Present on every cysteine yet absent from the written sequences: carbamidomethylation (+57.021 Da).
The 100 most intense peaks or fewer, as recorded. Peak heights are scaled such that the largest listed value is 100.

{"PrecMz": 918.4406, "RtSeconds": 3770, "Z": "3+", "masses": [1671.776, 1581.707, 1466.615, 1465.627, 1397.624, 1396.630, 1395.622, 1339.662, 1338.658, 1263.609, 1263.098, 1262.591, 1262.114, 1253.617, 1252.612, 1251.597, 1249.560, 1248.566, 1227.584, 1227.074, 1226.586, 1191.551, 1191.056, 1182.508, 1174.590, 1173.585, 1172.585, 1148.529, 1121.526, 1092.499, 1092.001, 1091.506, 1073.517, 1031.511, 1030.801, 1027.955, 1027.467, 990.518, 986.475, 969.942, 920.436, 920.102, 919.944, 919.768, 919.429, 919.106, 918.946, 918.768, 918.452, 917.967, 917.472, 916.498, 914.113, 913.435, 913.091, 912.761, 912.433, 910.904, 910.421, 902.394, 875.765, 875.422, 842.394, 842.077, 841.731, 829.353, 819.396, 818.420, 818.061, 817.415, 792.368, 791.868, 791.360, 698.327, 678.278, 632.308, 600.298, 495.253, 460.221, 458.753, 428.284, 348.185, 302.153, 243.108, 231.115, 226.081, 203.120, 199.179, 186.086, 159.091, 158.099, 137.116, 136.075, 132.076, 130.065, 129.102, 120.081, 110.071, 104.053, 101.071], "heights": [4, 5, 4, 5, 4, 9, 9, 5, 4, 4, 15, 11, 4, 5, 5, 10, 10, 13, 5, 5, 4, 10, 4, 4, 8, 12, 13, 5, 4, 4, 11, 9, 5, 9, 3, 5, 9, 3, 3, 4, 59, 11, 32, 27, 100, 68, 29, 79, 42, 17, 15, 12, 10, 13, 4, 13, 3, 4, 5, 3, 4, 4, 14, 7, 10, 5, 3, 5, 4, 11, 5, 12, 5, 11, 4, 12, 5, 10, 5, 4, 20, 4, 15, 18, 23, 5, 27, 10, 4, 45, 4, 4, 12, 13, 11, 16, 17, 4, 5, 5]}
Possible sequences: {"MVAASIKDGEAVWFGCDVGKHFNSK": "confident"}
Elemental formula: C122H185N33O36S2 | Theoretical neutral mass: 2752.3101 Da | Intensity explained: 34% | Source protein: Bleomycin hydrolase (BLMH, Q13867) | Order not shown by the fragments: M1-V2, I6-A11, G19-K20, N23-K25
Fragment ions: 104.053 imm. M, 110.071 imm. H, 120.081 imm. F, 129.102 y1-H2O, 159.091 imm. W, 203.120 a2, 231.115 b2, 302.153 b3, 348.185 y3, 458.753 y8²⁺, 460.221 b5, 495.253 y4, 632.308 y5, 698.327 y12²⁺, 791.360 y13²⁺, 817.415 y7, 818.061 y22³⁺, 818.420 y7 13C, 841.731 y23³⁺, 910.421 b17-H2O²⁺, 910.904 b17-NH3²⁺, 912.433 precursor-H2O³⁺, 912.761 precursor-NH3³⁺, 913.091 precursor-NH3³⁺ 13C, 916.498 y8, 1031.511 y9, 1073.517 b11, 1121.526 b21-NH3²⁺, 1172.585 b12, 1173.585 b12 13C, 1174.590 b12 13C2, 1191.056 y21²⁺, 1191.551 y10, 1226.586 y22²⁺, 1248.566 y11, 1249.560 y11 13C, 1251.597 b23-H2O²⁺, 1262.114 y23²⁺, 1395.622 y12, 1396.630 y12 13C, 1397.624 y12 13C2, 1581.707 y13

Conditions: Organism of origin: Homo sapiens. Conditions of this sample: extract: whole proteome; method: triplex SILAC (light/medium/heavy), basic reversed-phase fractionation, Q Exactive; silac mix: light lenalidomide 1 uM, medium lenalidomide 10 uM, heavy DMSO; fraction: 20. The enzyme used for digestion was trypsin. Method used for fragmentation: HCD.